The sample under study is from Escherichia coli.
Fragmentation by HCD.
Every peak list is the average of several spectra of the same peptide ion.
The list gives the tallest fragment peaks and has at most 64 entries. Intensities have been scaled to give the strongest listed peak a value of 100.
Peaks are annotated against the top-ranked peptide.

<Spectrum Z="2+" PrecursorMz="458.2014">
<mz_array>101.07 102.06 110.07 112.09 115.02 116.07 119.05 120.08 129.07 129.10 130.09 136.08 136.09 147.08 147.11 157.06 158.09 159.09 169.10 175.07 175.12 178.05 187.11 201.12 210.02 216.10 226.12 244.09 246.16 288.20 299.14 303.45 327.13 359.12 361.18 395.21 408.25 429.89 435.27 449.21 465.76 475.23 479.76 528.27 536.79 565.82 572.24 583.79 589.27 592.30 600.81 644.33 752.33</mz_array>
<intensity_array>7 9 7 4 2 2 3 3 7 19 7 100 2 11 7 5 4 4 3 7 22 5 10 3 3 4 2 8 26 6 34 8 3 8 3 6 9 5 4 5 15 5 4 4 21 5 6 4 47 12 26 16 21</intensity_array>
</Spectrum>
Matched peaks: [(175.12, "y1+ +R"), (246.16, "y2+ +A"), (361.18, "y3+ +D"), (475.23, "y4+ +N"), (589.27, "y5+ +N"), (752.33, "y6+ +Y"), (327.13, "b2+ +YY"), (158.09, "y1-NH3+"), (572.24, "y5-NH3+"), (299.14, "a2+"), (112.09, "imm R-NH3"), (136.08, "imm Y")]
Possible peptides:
* YYNNDAR | secure, 99%
Mods: none
Molecular formula: C39H54N12O14
Monoisotopic mass: 914.3882 Da
Matched intensity: 48%
Cleavages seen: 6 of 6